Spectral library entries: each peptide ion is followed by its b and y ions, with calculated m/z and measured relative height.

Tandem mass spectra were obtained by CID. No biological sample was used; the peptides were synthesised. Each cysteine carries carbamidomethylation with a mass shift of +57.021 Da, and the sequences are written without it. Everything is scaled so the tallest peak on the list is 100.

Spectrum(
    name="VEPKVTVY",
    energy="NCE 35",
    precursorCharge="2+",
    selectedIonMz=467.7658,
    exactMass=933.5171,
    mz=np.array([182.081, 229.118, 353.710, 377.229, 654.382, 706.413, 753.451]),
    intensity=np.array([9, 48, 23, 3, 1, 100, 15]),
    label=["y1", "b2", "y6^2", "b7^2", "b6", "y6", "b7"]
)

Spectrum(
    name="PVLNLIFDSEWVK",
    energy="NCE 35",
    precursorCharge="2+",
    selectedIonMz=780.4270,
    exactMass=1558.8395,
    mz=np.array([246.181, 310.213, 424.255, 432.261, 537.340, 561.303, 625.824, 648.335, 650.424, 682.366, 731.901, 763.362, 797.492, 910.430, 912.519, 999.551, 1023.515, 1128.594, 1136.599, 1250.642, 1314.673, 1363.726, 1413.741, 1462.794]),
    intensity=np.array([2, 8, 15, 8, 33, 6, 1, 28, 29, 3, 3, 32, 4, 100, 16, 3, 84, 7, 19, 28, 4, 36, 6, 2]),
    label=["y2", "b3", "b4", "y3", "b5", "y4", "y10^2", "y5", "b6", "y11^2", "y12^2", "y6", "b7", "y7", "b8", "b9", "y8", "b10", "y9", "y10", "b11", "y11", "b12", "y12"]
)

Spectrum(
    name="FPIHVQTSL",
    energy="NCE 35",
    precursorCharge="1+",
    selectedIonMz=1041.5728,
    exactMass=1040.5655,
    mz=np.array([448.240, 495.271, 547.309, 594.340, 684.367, 722.398, 797.452, 823.446, 894.504, 910.478]),
    intensity=np.array([12, 27, 2, 89, 100, 54, 14, 48, 11, 52]),
    label=["y4", "b4", "y5", "b5", "y6", "b6", "y7", "b7", "y8", "b8"]
)

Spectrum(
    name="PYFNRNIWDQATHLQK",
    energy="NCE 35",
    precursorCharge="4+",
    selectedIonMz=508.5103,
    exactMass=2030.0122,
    mz=np.array([147.113, 233.138, 261.123, 263.161, 275.171, 313.685, 314.166, 339.672, 349.203, 376.193, 388.255, 396.693, 408.192, 413.233, 413.888, 451.902, 453.235, 470.746, 522.235, 525.314, 541.950, 546.275, 548.595, 563.786, 586.290, 590.973, 603.788, 620.328, 626.362, 628.976, 645.327, 667.817, 677.349, 678.336, 697.399, 703.336, 753.860, 755.400, 792.379, 822.389, 825.458, 885.955, 905.463, 940.485]),
    intensity=np.array([1, 31, 14, 3, 2, 13, 2, 4, 1, 2, 9, 9, 6, 10, 3, 13, 14, 5, 1, 13, 6, 10, 9, 14, 14, 63, 41, 8, 19, 8, 100, 15, 11, 4, 11, 8, 2, 2, 3, 5, 3, 4, 4, 4]),
    label=["y1", "y6^3", "b2", "y4^2", "y2", "y5^2", "y8^3", "b5^2", "y6^2", "y9^3", "y3", "b6^2", "b3", "y7^2", "y10^3", "y11^3", "b7^2", "y8^2", "b4", "y4", "y13^3", "b8^2", "b13^3", "y9^2", "b14^3", "y14^3", "b9^2", "y10^2", "y5", "b15^3", "y15^3", "b10^2", "y11^2", "b5", "y6", "b11^2", "b12^2", "y12^2", "b6", "b13^2", "y7", "y14^2", "b7", "y8"]
)

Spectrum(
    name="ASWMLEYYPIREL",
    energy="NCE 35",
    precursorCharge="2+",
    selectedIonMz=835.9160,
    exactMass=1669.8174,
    mz=np.array([345.156, 417.246, 476.196, 530.330, 589.280, 627.382, 705.847, 718.323, 756.881, 770.369, 790.446, 800.397, 881.386, 953.509, 1044.450, 1082.552, 1141.502, 1195.636, 1254.586, 1326.676, 1410.688]),
    intensity=np.array([3, 16, 3, 4, 6, 100, 14, 13, 12, 41, 57, 5, 22, 30, 51, 22, 4, 12, 10, 4, 10]),
    label=["b3", "y3", "b4", "y4", "b5", "y5", "b11^2", "b6", "y11^2", "b12^2", "y6", "y12^2", "b7", "y7", "b8", "y8", "b9", "y9", "b10", "y10", "b11"]
)

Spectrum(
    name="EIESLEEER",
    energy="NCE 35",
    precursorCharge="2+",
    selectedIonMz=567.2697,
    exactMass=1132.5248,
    mz=np.array([175.119, 243.134, 304.162, 338.169, 372.177, 381.685, 433.204, 446.206, 459.209, 502.748, 562.247, 675.331, 701.335, 762.363, 830.378, 891.405, 959.420, 1004.490]),
    intensity=np.array([7, 15, 45, 1, 8, 2, 97, 46, 8, 4, 100, 47, 7, 93, 3, 47, 3, 1]),
    label=["y1", "b2", "y2", "y5^2", "b3", "y6^2", "y3", "y7^2", "b4", "y8^2", "y4", "y5", "b6", "y6", "b7", "y7", "b8", "y8"]
)

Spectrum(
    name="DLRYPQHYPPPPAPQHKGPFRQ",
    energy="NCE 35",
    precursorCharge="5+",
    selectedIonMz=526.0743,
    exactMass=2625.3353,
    mz=np.array([365.533, 385.219, 390.861, 421.563, 423.212, 435.241, 453.914, 455.730, 486.265, 487.914, 499.270, 511.593, 537.262, 547.299, 547.796, 548.283, 572.970, 583.315, 585.788, 586.630, 604.320, 618.657, 631.841, 632.316, 634.315, 680.368, 682.841, 766.886, 1073.516]),
    intensity=np.array([86, 1, 18, 2, 100, 3, 3, 54, 2, 16, 2, 13, 15, 1, 87, 81, 1, 15, 48, 57, 4, 1, 50, 66, 28, 9, 3, 50, 1]),
    label=["y9^3", "b3", "b9^3", "y11^3", "b10^3", "y7^2", "y12^3", "b7^2", "y13^3", "b12^3", "y8^2", "b13^3", "b8^2", "y4", "y9^2", "b4", "y15^3", "y10^2", "b9^2", "b15^3", "y5", "y16^3", "y11^2", "b16^3", "b10^2", "y12^2", "b11^2", "b13^2", "b8"]
)

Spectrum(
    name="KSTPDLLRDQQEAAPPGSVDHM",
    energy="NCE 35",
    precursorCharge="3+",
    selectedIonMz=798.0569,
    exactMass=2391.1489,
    mz=np.array([287.117, 317.182, 371.663, 402.144, 414.235, 420.189, 456.269, 491.227, 501.213, 513.783, 529.262, 577.812, 588.245, 619.777, 641.841, 642.346, 645.266, 683.806, 706.362, 741.881, 742.319, 755.430, 777.400, 819.370, 825.926, 839.372, 874.452, 875.912, 902.963, 910.409, 911.531, 932.455, 946.479, 981.446, 989.968, 996.013, 1026.558, 1038.494, 1053.527, 1089.018, 1110.488, 1122.056, 1132.534, 1154.616, 1238.547, 1282.675, 1366.606, 1411.718, 1553.792]),
    intensity=np.array([8, 2, 1, 10, 2, 22, 4, 2, 3, 8, 7, 2, 2, 4, 6, 4, 9, 5, 24, 17, 31, 13, 100, 6, 9, 92, 3, 4, 1, 15, 8, 30, 3, 17, 5, 10, 9, 64, 46, 28, 5, 4, 71, 4, 8, 2, 3, 1, 14]),
    label=["y2", "b3", "y7^2", "y3", "b4", "y8^2", "b8^2", "y10^2", "y4", "b9^2", "b5", "b10^2", "y5", "y12^2", "b11^2", "b6", "y6", "y13^2", "b12^2", "b13^2", "y7", "b7", "b14^2", "y15^2", "b15^2", "y8", "b16^2", "y16^2", "b17^2", "y9", "b8", "y17^2", "b18^2", "y10", "y18^2", "b19^2", "b9", "y19^2", "b20^2", "y20^2", "y11", "b21^2", "y21^2", "b10", "y12", "b11", "y13", "b12", "b14"]
)

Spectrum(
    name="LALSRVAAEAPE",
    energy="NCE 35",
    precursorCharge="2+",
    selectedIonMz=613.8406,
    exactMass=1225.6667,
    mz=np.array([245.113, 316.150, 356.229, 385.245, 445.193, 456.269, 465.238, 491.788, 516.230, 521.780, 540.314, 541.346, 557.299, 587.267, 640.414, 686.336, 711.451, 782.488, 842.437, 911.531, 929.469, 982.568, 1042.553]),
    intensity=np.array([58, 30, 1, 1, 7, 3, 2, 8, 16, 7, 7, 5, 12, 8, 4, 2, 25, 19, 2, 66, 9, 100, 1]),
    label=["y2", "y3", "b7^2", "b4", "y4", "b9^2", "y9^2", "b10^2", "y5", "y10^2", "b11^2", "b5", "y11^2", "y6", "b6", "y7", "b7", "b8", "y8", "b9", "y9", "b10", "y10"]
)

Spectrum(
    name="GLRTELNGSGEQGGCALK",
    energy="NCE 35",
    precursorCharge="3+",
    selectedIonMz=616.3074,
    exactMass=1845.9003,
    mz=np.array([260.197, 327.214, 331.234, 367.187, 392.719, 421.230, 428.262, 431.708, 460.219, 464.746, 491.265, 493.257, 503.735, 532.245, 548.286, 557.304, 589.267, 605.308, 645.809, 650.318, 670.388, 678.829, 733.366, 758.844, 760.854, 784.431, 794.363, 838.905, 841.453, 850.905, 862.409, 919.430, 928.485, 985.506, 1006.462, 1063.484, 1114.549]),
    intensity=np.array([6, 3, 7, 10, 3, 4, 4, 4, 15, 12, 6, 6, 8, 12, 29, 31, 12, 82, 1, 17, 17, 6, 44, 7, 3, 14, 15, 3, 21, 100, 10, 18, 15, 7, 3, 3, 4]),
    label=["y2", "b3", "y3", "y7^2", "b7^2", "b8^2", "b4", "y8^2", "y9^2", "b9^2", "y4", "b10^2", "y10^2", "y11^2", "y5", "b5", "y12^2", "y6", "y13^2", "b13^2", "b6", "b14^2", "y7", "b15^2", "y15^2", "b7", "b16^2", "y16^2", "b8", "b17^2", "y8", "y9", "b9", "b10", "y10", "y11", "b11"]
)

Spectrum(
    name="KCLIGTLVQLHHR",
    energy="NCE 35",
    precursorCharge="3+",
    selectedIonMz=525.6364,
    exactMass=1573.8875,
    mz=np.array([175.119, 225.122, 281.664, 286.665, 289.133, 312.178, 337.189, 345.693, 393.731, 395.228, 402.217, 443.265, 449.237, 451.770, 502.293, 507.294, 515.301, 530.804, 562.321, 563.836, 572.323, 587.346, 632.366, 643.888, 673.370, 690.379, 700.895, 723.904, 786.454, 789.448, 885.523, 902.532, 1013.581, 1060.601, 1126.665]),
    intensity=np.array([5, 3, 3, 2, 2, 13, 6, 2, 1, 7, 2, 3, 19, 4, 7, 27, 5, 2, 14, 5, 1, 14, 6, 15, 7, 20, 12, 100, 10, 7, 4, 2, 2, 2, 2]),
    label=["y1", "y3^2", "y4^2", "b5^2", "b2", "y2", "b6^2", "y5^2", "b7^2", "y6^2", "b3", "b8^2", "y3", "y7^2", "y8^2", "b9^2", "b4", "y9^2", "y4", "b10^2", "b5", "y10^2", "b11^2", "y11^2", "b6", "y5", "b12^2", "y12^2", "b7", "y6", "b8", "y7", "b9", "y9", "b10"]
)

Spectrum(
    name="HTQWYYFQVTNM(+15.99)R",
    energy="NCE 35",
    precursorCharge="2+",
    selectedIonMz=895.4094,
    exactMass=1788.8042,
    mz=np.array([322.154, 367.172, 382.690, 436.197, 456.224, 537.245, 553.252, 577.756, 619.287, 636.313, 712.327, 716.315, 734.836, 764.372, 776.356, 808.354, 826.880, 879.378, 911.440, 1026.447, 1074.504, 1154.505, 1237.567, 1253.574, 1354.621, 1423.646, 1468.664, 1551.705, 1615.700, 1652.753]),
    intensity=np.array([4, 12, 16, 15, 2, 48, 27, 5, 5, 35, 6, 49, 2, 38, 7, 4, 15, 45, 65, 26, 98, 32, 100, 42, 12, 73, 8, 89, 5, 15]),
    label=["y2", "b3", "y6^2", "y3", "y7^2", "y4", "b4", "b8^2", "y9^2", "y5", "y10^2", "b5", "b11^2", "y6", "y11^2", "b12^2", "y12^2", "b6", "y7", "b7", "y8", "b8", "y9", "b9", "b10", "y10", "b11", "y11", "b12", "y12"]
)

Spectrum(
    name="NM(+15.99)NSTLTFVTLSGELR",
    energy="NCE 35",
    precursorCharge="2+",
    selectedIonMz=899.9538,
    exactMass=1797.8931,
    mz=np.array([262.086, 288.203, 376.129, 417.246, 437.753, 463.161, 474.267, 511.287, 561.299, 564.208, 618.353, 668.877, 674.383, 712.393, 769.415, 775.431, 778.340, 842.932, 874.499, 925.408, 1021.568, 1024.477, 1122.615, 1125.525, 1235.699, 1238.609, 1325.641, 1336.747, 1382.662, 1423.779, 1511.705, 1537.822, 1624.789]),
    intensity=np.array([4, 11, 6, 4, 6, 2, 22, 6, 65, 9, 2, 11, 30, 9, 30, 100, 20, 30, 74, 9, 72, 13, 98, 9, 39, 15, 6, 20, 2, 22, 4, 20, 7]),
    label=["b2", "y2", "b3", "y3", "y8^2", "b4", "y4", "y9^2", "y5", "b5", "y11^2", "y12^2", "y6", "y13^2", "y14^2", "y7", "b7", "y15^2", "y8", "b8", "y9", "b9", "y10", "b10", "y11", "b11", "b12", "y12", "b13", "y13", "b14", "y14", "b15"]
)